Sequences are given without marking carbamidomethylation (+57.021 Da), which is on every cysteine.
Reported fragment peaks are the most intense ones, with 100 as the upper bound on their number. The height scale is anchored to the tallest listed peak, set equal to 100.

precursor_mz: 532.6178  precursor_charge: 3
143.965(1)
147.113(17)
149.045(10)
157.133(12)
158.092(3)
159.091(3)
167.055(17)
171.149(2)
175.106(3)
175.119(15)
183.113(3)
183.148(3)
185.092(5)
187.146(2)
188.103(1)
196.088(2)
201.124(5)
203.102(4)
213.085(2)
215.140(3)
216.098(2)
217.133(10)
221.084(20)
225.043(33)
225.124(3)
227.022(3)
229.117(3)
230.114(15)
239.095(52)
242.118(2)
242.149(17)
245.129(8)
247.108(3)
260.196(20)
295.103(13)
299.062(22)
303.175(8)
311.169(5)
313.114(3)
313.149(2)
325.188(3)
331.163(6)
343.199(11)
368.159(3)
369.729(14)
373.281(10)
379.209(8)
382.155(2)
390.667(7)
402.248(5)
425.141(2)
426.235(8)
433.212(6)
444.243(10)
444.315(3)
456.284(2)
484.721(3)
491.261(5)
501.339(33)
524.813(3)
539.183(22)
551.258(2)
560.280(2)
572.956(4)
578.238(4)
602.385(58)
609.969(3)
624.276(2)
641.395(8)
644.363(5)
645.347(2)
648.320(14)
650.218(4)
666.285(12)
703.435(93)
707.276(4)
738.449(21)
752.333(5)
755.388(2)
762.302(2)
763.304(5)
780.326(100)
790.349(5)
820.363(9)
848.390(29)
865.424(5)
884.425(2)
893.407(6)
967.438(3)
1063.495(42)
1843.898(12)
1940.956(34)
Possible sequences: {"LQHGDDNITTGALLK": "confident, 99%"}
Mods: none
Explained intensity: 43%
Backbone bonds with an ion: 12 of 14
Assignments:
780.326	b_7
703.435	y_7
602.385	y_6
501.339	y_5
260.196	y_2
242.149	b_2
147.113	y_1
230.114	int. TGA
666.285	b_6
343.199	int. TGAL
373.281	y_3
379.209	b_3
390.667	b_7 2+
331.163	int. TTGA
893.407	b_8
763.304	b_7-NH3
752.333	a_7
444.315	y_4
225.124	b_2-NH3
187.146	y_3 2+
382.155	b_7-NH3 2+
425.141	int. HGDD
551.258	b_5

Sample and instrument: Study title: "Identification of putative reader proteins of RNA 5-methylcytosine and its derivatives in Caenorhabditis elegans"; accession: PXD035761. Organism(s): Caenorhabditis elegans. Experimental condition: material: whole worm lysate, RNA bait pulldown; time: gravid adult; medium: NGM plates with E. coli HB101. Protease: trypsin. Acquisition was done on Q Exactive. Fragment peaks have been charge-reduced to 1+ wherever their charge could be determined.